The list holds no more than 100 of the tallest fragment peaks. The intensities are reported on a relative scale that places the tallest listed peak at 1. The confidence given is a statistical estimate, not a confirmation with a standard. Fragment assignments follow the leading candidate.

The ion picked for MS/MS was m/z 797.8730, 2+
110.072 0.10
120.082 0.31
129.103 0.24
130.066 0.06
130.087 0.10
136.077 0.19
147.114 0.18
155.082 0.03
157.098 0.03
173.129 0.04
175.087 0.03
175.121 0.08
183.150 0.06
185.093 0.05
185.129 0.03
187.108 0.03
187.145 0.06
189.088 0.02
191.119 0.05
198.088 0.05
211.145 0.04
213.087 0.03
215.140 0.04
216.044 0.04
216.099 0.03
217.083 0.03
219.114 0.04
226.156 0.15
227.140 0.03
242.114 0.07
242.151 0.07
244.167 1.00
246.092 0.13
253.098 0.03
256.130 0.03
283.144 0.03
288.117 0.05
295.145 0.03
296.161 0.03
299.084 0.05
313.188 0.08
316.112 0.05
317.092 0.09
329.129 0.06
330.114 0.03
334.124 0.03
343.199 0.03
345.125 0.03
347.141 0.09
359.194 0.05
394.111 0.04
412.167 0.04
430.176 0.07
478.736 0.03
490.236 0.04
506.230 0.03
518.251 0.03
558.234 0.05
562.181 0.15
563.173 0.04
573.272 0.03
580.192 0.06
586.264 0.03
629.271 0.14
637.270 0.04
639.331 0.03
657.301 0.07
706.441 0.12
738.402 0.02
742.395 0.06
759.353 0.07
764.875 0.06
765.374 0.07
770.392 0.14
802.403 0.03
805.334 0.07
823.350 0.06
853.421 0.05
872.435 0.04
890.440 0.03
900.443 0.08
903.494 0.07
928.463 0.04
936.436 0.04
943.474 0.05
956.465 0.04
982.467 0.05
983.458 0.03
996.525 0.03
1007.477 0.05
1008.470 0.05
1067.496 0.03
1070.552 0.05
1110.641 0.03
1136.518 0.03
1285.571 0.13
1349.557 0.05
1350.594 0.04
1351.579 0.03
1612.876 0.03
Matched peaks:
y2	244.167
y1-H2O	129.103
y1	147.114
y2-H2O	226.156
b2	246.092
y1-NH3	130.087
b3	347.141
int LQA	313.188
y6-H2O	805.334
y6-CH4SO	759.353
b3-H2O	329.129
int WM[Oxidation]MD	580.192
y6	823.350
y8-CH4SO	943.474
y3	359.194
y8	1007.477
y4	490.236
int M[Oxidation]MD	394.111
y7	936.436
y5	637.270
y7-CH4SO	872.435
y5-CH4SO	573.272
b3-NH3	330.114
b11	1351.579
int TLQ	343.199
y2-NH3	227.140
Best candidate: MNTLQAIWM[Oxidation]MDPK, 80% or MNTLQAIWMM[Oxidation]DPK, 15%
Protein's organism: Homo sapiens
Observed mass: 1593.731 Da

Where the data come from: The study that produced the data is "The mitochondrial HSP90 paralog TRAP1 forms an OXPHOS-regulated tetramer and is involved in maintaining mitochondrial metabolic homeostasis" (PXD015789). Organism(s): Homo sapiens. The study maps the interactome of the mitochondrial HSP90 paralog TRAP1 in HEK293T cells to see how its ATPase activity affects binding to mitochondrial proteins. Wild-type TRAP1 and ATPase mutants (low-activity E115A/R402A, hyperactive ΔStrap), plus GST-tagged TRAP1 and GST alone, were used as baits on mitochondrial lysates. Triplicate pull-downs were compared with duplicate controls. Sample details: strain: HEK293T; material: mitochondrial lysate pull-down; treatment: bait: TRAP1 wild type. The sample was digested using trypsin. The instrument was Q Exactive, and the fragmentation method was HCD.